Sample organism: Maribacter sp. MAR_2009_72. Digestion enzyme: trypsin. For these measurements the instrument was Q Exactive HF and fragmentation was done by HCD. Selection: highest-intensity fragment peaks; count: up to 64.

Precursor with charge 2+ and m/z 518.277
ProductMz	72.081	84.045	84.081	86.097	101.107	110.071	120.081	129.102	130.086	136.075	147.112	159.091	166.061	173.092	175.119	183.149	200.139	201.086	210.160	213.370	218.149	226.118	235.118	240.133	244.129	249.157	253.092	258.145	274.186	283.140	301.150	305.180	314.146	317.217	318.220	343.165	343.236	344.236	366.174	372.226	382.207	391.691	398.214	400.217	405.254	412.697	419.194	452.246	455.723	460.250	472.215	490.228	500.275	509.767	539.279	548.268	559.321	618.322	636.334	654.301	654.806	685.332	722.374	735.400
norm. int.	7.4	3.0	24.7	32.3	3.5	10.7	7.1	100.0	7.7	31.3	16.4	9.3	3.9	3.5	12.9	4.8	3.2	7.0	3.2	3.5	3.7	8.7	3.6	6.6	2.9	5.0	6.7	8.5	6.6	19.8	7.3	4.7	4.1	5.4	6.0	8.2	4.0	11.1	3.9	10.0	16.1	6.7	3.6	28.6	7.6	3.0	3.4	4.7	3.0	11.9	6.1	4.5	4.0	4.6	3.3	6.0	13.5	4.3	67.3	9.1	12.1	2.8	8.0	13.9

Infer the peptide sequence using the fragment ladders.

For precursor m/z 518.277 and charge 2+: neutral mass 1034.539 Da.

From a start of water plus a proton (19.018), the y ions read from the C-terminal end:
y1 147.112: +128.094 = K
y2 218.149: +71.037 = A
y3 305.180: +87.031 = S
y4 452.246: +147.066 = F
y5 539.279: +87.033 = S
y6 636.334: +97.055 = P
y7 735.400: +99.066 = V
Gap between the last y ion and the whole peptide (MH+): 300.15 = a gap, left open

Starting from a proton (1.007), the b series reads from the N-terminus:
b(n) 301.150: +300.143 = a gap, left open
b(n) 400.217: +99.067 = V

So far the sequence reads <300.143>VPSFSAK, with masses in place of the unread parts.

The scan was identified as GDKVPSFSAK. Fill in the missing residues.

GDK weighs 300.143, for the gap of 300.143.
Calculated mass 1034.540 Da; observed 1034.539 Da.

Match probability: 99%
Annotated peaks: [(129.10, "y1-H2O"), (636.33, "y6"), (400.22, "b4"), (84.08, "Imm-K-NH3"), (283.14, "b3-H2O"), (147.11, "y1"), (382.21, "b4-H2O"), (735.40, "y7"), (130.09, "y1-NH3"), (72.08, "Imm-V"), (301.15, "b3"), (120.08, "Imm-F"), (240.13, "b5-H2O++"), (305.18, "y3"), (452.25, "y4"), (509.77, "prec-NH3++"), (490.23, "internal PSFSA"), (618.32, "y6-H2O"), (218.15, "y2"), (101.11, "Imm-K"), (539.28, "y5"), (200.14, "y2-H2O")]